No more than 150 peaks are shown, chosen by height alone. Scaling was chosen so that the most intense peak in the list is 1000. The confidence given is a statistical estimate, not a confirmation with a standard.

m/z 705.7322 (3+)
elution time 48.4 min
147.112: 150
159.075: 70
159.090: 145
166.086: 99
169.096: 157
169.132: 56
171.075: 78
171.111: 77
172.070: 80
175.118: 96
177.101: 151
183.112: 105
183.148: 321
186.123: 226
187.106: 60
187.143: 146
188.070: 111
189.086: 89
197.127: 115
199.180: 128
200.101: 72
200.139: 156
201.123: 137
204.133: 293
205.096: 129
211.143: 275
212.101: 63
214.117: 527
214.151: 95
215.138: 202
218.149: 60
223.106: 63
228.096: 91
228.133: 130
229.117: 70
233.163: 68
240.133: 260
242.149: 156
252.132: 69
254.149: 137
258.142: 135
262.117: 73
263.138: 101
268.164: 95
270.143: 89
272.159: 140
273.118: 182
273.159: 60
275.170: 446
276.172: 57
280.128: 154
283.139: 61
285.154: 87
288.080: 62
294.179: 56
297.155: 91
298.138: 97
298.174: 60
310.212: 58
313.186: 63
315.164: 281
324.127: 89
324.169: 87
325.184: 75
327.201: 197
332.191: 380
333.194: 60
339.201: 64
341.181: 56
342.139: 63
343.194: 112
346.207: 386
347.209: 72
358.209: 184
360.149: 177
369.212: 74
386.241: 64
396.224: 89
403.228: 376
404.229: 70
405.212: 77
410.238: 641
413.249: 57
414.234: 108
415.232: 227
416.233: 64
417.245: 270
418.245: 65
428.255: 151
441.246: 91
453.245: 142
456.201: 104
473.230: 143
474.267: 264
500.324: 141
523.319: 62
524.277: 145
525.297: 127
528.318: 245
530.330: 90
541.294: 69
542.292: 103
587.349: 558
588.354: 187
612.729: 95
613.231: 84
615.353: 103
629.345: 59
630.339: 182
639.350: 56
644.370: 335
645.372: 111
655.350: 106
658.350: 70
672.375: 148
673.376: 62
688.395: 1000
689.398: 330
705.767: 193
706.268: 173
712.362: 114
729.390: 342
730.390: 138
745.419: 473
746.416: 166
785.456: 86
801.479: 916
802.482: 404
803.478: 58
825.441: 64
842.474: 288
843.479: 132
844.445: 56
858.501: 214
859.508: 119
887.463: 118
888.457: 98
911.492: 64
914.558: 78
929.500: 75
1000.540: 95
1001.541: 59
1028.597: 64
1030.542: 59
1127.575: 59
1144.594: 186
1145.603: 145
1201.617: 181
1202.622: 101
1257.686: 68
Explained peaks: 147.112: y1; 186.123: b1; 200.101: int AAG; 200.139: y2-H2O; 201.123: y2-NH3; 218.149: y2; 242.149: int GLA; 254.149: b4-H2O^2; 258.142: y3-NH3; 272.159: int ITG; 273.118: int TGN; 273.159: int ITG M+1; 275.170: y3; 276.172: y3 M+1; 285.154: int GNI; 294.179: y7^2; 297.155: b2-H2O; 298.138: b2-NH3; 313.186: int GLAA; 315.164: b2; 343.194: int TGLA; 346.207: y4; 347.209: y4 M+1; 358.209: int PLF; 360.149: int STGN; 405.212: int FGIS; 415.232: int PLFG; 416.233: int PLFG M+1; 417.245: y5; 418.245: y5 M+1; 525.297: b4; 528.318: int PLFGI; 530.330: y6; 587.349: y7; 588.354: y7 M+1; 615.353: int PLFGIS; 644.370: a5; 645.372: a5 M+1; 672.375: b5; 673.376: b5 M+1; 688.395: y8; 689.398: y8 M+1; 712.362: b6-NH3; 729.390: b6; 730.390: b6 M+1; 801.479: y9; 802.482: y9 M+1; 803.478: y9 M+2; 825.441: b7-NH3; 842.474: b7; 843.479: b7 M+1; 911.492: b8-H2O; 914.558: y10; 929.500: b8; 1028.597: y11; 1030.542: b9; 1201.617: b11; 1202.622: b11 M+1
Plausible peptides:
1. [+57.0215]-KEPLFGISTGNIITGLAAGAK | fairly confident
Modified residues: carbamidomethylation on the N-terminus | Elemental formula: C95H159N25O29 | Theoretical neutral mass: 2114.1736 Da | Precursor error: +0.6 ppm | Bond coverage: 19 of 20 | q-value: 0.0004 | Neutral mass: 2114.175 Da | Residues whose order the peaks leave open: P3-L4

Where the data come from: The digestion used trypsin. Fragmentation: HCD.